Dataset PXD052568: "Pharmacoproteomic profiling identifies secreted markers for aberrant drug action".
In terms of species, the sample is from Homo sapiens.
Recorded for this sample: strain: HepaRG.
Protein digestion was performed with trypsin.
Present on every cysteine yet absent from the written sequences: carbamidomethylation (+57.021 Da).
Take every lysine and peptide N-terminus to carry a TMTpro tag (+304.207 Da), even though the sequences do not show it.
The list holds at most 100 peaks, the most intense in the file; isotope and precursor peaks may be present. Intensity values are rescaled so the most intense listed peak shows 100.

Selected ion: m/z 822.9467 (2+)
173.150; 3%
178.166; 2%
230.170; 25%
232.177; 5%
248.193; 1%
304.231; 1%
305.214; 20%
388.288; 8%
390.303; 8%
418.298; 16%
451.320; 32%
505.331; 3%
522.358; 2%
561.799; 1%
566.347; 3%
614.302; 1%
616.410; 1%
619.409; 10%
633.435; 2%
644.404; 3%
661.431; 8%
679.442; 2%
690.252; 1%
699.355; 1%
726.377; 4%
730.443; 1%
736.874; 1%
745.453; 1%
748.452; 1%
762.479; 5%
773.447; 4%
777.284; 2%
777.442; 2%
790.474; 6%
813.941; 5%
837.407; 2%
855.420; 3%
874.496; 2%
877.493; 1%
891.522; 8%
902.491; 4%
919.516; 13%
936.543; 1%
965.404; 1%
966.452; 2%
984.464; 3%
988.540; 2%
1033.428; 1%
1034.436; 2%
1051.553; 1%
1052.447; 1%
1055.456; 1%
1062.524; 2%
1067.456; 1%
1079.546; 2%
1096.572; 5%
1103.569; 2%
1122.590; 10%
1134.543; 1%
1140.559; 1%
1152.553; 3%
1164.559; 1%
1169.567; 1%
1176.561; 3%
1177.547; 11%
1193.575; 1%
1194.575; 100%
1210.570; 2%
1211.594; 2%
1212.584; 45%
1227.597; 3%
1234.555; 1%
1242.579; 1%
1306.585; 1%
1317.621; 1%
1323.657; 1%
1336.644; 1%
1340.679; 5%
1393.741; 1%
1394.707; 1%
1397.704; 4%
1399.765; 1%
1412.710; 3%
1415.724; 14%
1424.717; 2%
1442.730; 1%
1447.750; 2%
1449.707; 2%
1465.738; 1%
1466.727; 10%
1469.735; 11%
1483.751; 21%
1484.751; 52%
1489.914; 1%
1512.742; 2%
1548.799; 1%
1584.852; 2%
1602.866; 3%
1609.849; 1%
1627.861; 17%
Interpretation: ISREECDK
Est. probability: 99%
Alternative assignments: none
Formula: C56[13C]14H119N15[15N]4O23S
Calculated monoisotopic mass: 1643.8798 Da
Precursor neutral mass: 1643.879 Da
Residues the ladder does not order: none
Annotation: 305.214 intact tag, 390.303 a1, 418.298 b1, 451.320 y1, 505.331 b2, 566.347 y2, 614.302 y7 2+, 633.435 a3, 644.404 b3-NH3, 661.431 b3, 726.377 y3, 762.479 a4, 773.447 b4-NH3, 790.474 b4, 813.941 parent-H2O 2+, 837.407 y4-H2O, 855.420 y4, 891.522 a5, 902.491 b5-NH3, 919.516 b5, 966.452 y5-H2O, 984.464 y5, 1051.553 a6, 1062.524 b6-NH3, 1079.546 b6, 1140.559 y6, 1176.561 b7-H2O, 1177.547 b7-NH3, 1194.575 b7, 1210.570 y7-NH3, 1227.597 y7